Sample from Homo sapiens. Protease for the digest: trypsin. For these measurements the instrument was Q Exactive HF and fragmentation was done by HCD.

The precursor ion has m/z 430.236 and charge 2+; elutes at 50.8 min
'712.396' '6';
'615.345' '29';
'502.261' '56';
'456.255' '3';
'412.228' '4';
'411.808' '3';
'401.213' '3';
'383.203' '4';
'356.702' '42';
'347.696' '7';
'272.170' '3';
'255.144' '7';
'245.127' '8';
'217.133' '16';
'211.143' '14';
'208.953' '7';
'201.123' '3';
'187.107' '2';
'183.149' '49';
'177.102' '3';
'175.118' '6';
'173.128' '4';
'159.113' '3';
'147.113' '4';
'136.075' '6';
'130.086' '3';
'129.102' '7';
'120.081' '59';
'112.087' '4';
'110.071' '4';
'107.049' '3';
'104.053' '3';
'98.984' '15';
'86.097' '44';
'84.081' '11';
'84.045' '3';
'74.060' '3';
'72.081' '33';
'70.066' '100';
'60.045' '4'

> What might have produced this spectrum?
1. FPIETPR [90%]
2. FPITEPR [5%]
These differ by one swap of neighbours.

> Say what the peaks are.
70.066: imm. P; 74.060: imm. T; 84.045: imm. E-H2O; 86.097: imm. L/I; 112.087: imm. R-NH3; 120.081: imm. F; 175.118: y1; 183.149: int PI-CO; 211.143: int PI; 217.133: a2; 245.127: b2; 255.144: y2-NH3; 272.170: y2; 347.696: y6-H2O^2+; 356.702: y6^2+; 502.261: y4; 615.345: y5; 712.396: y6

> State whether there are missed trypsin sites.
Zero missed sites.

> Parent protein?
Isoform C of Potassium channel subfamily K member 10 (KCNK10, P57789-3), residues 3 to 9.

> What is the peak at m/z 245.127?
The peak at m/z 245.127 is assigned to b2, which represents the first 2 residues (FP), charge 1+.

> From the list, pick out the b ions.
b2.